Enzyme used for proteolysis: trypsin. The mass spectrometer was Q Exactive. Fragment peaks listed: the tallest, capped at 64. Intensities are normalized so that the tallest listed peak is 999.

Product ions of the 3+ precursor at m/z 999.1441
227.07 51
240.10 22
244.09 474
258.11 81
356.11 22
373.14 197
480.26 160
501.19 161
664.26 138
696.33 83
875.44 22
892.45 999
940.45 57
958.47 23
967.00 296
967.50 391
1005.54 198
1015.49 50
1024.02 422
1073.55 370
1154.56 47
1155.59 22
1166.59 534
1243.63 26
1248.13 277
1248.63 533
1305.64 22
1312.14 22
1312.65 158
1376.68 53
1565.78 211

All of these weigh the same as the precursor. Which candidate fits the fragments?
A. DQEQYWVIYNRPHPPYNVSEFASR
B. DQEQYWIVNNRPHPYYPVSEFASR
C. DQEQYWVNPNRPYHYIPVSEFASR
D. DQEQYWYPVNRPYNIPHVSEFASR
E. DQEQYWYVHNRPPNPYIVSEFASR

Answer: C
b and y ions with a match: 12 for A, 12 for B, 17 for C, 11 for D and 11 for E.

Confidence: 99%
Peak assignments: 227.07 b2-NH3, 240.10 int QE-H2O, 244.09 b2, 258.11 int QE, 356.11 b3-NH3, 373.14 b3, 480.26 y4, 501.19 b4, 664.26 b5, 696.33 y6, 892.45 y8, 958.47 y16-NH3++, 967.00 y16++, 967.50 y16++ isotope, 1005.54 y9, 1015.49 y17-NH3++, 1024.02 y17++, 1073.55 y18++, 1166.59 y19++, 1248.13 y20++, 1248.63 y20++ isotope, 1305.64 y11, 1312.14 y21++, 1376.68 y22++, 1565.78 y13